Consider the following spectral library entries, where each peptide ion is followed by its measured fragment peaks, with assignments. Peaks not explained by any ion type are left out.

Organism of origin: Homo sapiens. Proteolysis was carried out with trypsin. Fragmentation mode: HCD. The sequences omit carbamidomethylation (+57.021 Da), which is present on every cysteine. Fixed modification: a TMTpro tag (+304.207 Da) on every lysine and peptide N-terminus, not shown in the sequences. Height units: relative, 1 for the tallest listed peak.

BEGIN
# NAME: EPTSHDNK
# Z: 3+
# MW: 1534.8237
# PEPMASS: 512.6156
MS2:
110.0713 [1.000] (immonium H)
225.0979 [0.069] (int SH)
305.2157 [0.159] (intact tag)
409.2295 [0.099] (y4++)
434.2572 [0.462] (b1+)
451.3219 [0.119] (y1+)
551.7934 [0.114] (y7++)
565.3644 [0.247] (y2+)
614.3523 [0.088] (b3-H2O+)
632.3602 [0.174] (b3+)
680.3915 [0.251] (y3+)
691.3942 [0.115] (a4+)
701.3762 [0.135] (b4-H2O+)
719.3885 [0.156] (b4+)
END
Reliability: high, 99%

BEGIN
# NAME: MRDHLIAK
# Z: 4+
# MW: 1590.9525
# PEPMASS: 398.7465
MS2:
110.0712 [0.158] (immonium H)
282.1527 [0.058] (b4+++)
305.2152 [0.056] (intact tag)
354.1961 [0.627] (b3++)
413.7201 [0.040] (b4-H2O++)
414.2130 [0.074] (b4-NH3++)
422.7254 [1.000] (b4++)
436.2567 [0.019] (b1+)
451.3215 [0.340] (y1+)
479.2673 [0.262] (b5++)
522.3584 [0.544] (y2+)
535.8076 [0.023] (b6++)
635.4443 [0.044] (y3+)
690.3635 [0.038] (b3-NH3+)
707.3846 [0.070] (b3+)
844.4421 [0.079] (b4+)
END
Reliability: high, 99%

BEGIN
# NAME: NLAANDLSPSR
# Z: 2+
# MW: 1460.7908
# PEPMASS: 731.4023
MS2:
112.0869 [0.048] (immonium R-NH3)
175.1187 [0.202] (y1+)
185.0918 [0.061] (int SP)
245.1239 [0.049] (y2-NH3+)
305.2152 [0.054] (intact tag)
342.1768 [0.292] (y3-NH3+)
359.2036 [0.147] (y3+)
419.2583 [0.212] (b1+)
429.2075 [0.074] (y4-NH3+)
446.2350 [0.109] (y4+)
504.3473 [0.067] (a2+)
532.3418 [0.164] (b2+)
541.3082 [0.068] (y5-H2O+)
559.3185 [1.000] (y5+)
603.3785 [0.187] (b3+)
674.3444 [0.057] (y6+)
674.4161 [0.108] (b4+)
722.8902 [0.097] (precursor-NH3++)
859.4246 [0.103] (y8+)
903.4851 [0.375] (b6+)
930.4614 [0.172] (y9+)
1016.5690 [0.083] (b7+)
1043.5446 [0.120] (y10+)
1103.5990 [0.090] (b8+)
END
Reliability: high, 99%

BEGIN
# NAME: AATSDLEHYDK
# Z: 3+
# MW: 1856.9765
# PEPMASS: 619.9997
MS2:
110.0712 [1.000] (immonium H)
305.2151 [0.120] (intact tag)
376.2523 [0.103] (b1+)
433.7386 [0.102] (y4++)
447.2891 [0.103] (b2+)
451.3206 [0.194] (y1+)
566.3483 [0.217] (y2+)
729.4097 [0.256] (y3+)
750.3948 [0.413] (b5+)
863.4783 [0.129] (b6+)
866.4713 [0.076] (y4+)
992.5215 [0.265] (b7+)
END
Reliability: high, 99%